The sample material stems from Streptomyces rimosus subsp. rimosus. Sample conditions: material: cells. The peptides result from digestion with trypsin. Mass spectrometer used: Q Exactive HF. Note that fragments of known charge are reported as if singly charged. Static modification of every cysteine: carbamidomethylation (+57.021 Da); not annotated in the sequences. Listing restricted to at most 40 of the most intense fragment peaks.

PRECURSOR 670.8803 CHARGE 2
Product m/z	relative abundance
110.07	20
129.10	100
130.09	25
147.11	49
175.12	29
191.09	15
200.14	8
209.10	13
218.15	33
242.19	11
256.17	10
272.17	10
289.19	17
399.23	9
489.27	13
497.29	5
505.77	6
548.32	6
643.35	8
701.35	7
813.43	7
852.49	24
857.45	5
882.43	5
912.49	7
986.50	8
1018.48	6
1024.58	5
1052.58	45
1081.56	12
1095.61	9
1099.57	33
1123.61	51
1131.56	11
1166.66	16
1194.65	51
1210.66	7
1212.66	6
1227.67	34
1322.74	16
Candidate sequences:
- IKIERPDAEAAK: secure
Modifications: none; Formula: C58H101N17O19; Monoisotopic mass: 1339.7460 Da; Backbone bonds with an ion: 9 of 11; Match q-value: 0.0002; Organism: Streptomyces rimosus; Observed mass: 1339.746 Da; Stretches of unproven order: P6-D7, A8-E9
Annotation:
147.11	y1
218.15	y2
289.19	y3
489.27	y5
701.35	y7
857.45	y8
986.50	y9
1099.57	y10
1227.67	y11
242.19	b2
852.49	b7
1052.58	b9
1123.61	b10
1194.65	b11
129.10	y1-18
130.09	y1-17
200.14	y2-18
1081.56	y10-18
1210.66	y11-17
1024.58	a9
1166.66	a11